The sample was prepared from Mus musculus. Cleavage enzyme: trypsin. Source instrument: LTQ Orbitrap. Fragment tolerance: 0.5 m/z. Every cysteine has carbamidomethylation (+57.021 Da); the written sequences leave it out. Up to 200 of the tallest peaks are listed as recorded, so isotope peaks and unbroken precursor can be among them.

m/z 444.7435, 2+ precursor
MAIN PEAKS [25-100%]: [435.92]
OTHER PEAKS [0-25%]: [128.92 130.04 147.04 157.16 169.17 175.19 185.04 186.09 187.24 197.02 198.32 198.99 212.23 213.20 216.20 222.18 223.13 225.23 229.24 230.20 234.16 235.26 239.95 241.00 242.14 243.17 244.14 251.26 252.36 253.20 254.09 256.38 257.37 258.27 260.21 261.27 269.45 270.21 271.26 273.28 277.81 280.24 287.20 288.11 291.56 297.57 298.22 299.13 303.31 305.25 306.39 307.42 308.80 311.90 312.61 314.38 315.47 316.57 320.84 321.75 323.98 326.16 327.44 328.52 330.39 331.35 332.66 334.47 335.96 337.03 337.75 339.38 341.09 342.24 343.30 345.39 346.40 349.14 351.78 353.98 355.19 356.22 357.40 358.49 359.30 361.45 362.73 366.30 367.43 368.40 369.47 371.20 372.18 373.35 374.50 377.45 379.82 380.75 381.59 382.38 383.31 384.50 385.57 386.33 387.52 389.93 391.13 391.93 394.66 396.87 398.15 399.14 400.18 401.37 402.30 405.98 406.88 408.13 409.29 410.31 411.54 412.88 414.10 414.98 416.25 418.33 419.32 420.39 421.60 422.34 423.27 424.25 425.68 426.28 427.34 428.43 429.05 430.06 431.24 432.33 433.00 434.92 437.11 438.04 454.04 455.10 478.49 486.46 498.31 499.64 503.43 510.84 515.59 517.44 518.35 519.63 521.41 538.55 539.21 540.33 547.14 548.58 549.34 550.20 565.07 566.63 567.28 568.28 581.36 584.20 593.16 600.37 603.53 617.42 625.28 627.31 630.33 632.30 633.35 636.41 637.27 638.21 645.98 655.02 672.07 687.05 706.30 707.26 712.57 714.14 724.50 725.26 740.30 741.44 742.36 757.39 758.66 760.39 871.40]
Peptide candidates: {"QQDVIASK": 0.99}
Matched intensity: 65%
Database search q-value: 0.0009
Measured neutral mass: 887.472 Da
Residues whose order the peaks leave open: D3-V4, A6-K8
Peak assignments: 305.25 -> y3; 355.19 -> b3-NH3; 356.22 -> b3-NH3 isotope; 418.33 -> y4; 419.32 -> y4 isotope; 435.92 -> prec-H2O^2+; 454.04 -> b4-NH3; 455.10 -> b4-NH3 isotope; 567.28 -> b5-NH3; 568.28 -> b5-NH3 isotope; 632.30 -> y6; 633.35 -> y6 isotope